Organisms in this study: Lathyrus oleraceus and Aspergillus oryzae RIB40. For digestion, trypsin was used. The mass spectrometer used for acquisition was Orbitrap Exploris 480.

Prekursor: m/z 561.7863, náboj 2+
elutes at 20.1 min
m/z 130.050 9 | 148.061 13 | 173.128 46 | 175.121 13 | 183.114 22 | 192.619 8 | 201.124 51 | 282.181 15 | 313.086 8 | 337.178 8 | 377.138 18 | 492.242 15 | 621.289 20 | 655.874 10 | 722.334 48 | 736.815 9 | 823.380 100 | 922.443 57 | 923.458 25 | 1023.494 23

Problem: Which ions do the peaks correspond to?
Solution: y7 823.380; y8 922.443; b2 201.124; y6 722.334; a2 173.128; y9 1023.494; b2-H2O 183.114; y5 621.289; y4 492.242; b3-H2O 282.181; y1 175.121

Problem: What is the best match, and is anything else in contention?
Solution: VTVTTETSER
Posterior probability: 0.99

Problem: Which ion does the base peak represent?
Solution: The signal at m/z 823.380 is annotated y7: the last 7 residues (TTETSER), charge 1+.

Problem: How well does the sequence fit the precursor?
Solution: That is an error of +1.4 ppm, since the calculated m/z is 561.7855.

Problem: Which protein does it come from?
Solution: Carboxypeptidase M14B (AO090120000008, Q2U717, Aspergillus oryzae), residues 470 to 479.